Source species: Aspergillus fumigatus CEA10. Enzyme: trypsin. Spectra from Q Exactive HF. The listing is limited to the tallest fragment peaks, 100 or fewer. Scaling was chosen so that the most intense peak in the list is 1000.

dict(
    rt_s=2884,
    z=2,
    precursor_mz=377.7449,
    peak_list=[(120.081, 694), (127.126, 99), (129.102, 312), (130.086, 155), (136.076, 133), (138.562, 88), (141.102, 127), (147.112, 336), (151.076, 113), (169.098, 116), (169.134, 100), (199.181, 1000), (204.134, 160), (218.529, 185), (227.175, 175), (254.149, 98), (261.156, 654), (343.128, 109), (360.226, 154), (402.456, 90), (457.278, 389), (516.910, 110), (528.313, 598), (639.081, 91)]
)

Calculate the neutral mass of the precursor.
753.475 Da, i.e. (m/z − 1.00728) × 2.

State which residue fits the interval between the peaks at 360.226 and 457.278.
Observed 97.052, residue mass 97.053, matched to proline (P).

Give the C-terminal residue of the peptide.
Lysine (K)

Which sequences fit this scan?
LIAPVGGK (confident, 99%)

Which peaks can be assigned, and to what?
147.112 [y1], 204.134 [y2], 261.156 [y3], 360.226 [y4], 457.278 [y5], 528.313 [y6], 227.175 [b2], 129.102 [y1-H2O], 130.086 [y1-NH3], 199.181 [a2], 141.102 [int. AP-CO], 169.098 [int. AP], 254.149 [int. PVG]